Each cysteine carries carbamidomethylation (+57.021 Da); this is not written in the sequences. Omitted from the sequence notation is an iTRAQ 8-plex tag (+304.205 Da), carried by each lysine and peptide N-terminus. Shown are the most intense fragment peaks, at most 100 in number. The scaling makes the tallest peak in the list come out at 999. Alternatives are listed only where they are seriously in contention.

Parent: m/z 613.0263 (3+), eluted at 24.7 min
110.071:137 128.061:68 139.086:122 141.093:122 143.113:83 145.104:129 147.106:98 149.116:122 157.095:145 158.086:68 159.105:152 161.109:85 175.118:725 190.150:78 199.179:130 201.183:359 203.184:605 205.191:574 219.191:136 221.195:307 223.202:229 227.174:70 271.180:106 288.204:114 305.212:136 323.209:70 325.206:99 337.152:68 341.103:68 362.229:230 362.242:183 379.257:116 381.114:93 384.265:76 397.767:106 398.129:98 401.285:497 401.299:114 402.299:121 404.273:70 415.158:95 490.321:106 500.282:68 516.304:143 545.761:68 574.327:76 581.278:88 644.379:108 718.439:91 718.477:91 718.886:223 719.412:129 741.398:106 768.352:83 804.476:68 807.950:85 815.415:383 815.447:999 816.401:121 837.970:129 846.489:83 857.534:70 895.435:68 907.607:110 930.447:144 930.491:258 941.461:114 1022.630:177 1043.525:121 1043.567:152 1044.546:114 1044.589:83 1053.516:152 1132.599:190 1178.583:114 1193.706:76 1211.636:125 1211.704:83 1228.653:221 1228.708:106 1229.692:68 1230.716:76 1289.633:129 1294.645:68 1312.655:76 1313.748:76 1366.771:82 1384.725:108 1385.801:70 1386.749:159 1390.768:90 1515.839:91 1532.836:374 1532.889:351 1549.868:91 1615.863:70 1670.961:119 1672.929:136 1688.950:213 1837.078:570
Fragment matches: 175.118 is y1, 288.204 is y2, 401.285 is y3, 644.379 is y5, 815.447 is y7, 930.447 is y8, 1043.567 is y9, 362.229 is b1, 397.767 is b2^2, 907.607 is b3, 1022.630 is b4, 1193.706 is b6, 1549.868 is b9, 271.180 is y2-NH3, 384.265 is y3-NH3, 741.398 is y6-NH3, 1532.836 is b9-NH3, 1837.078 is prec, 415.158 is int DGNQ, 718.439 is int KLDG, 305.212 is tag ion
Proposed peptide: GKLDGNQDLIR (99%)
Formula: C65[13C]14H137N23[15N]2O24
Monoisotopic mass: 1836.0679 Da
Error: -5.9 ppm
Explained intensity: 32%
Protein match: Isocitrate dehydrogenase [NADP] (IDH2, A0ABI7YM89)
Location: 383-393
Organism: Felis catus
Residues whose order the peaks leave open: G5-N6, Q7-D8

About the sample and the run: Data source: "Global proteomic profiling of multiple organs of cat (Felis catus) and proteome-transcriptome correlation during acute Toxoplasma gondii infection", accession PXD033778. Source species: Felis catus. The sample: time: 7 days post-infection. Proteins were proteolysed with trypsin. These spectra were measured on TripleTOF 5600.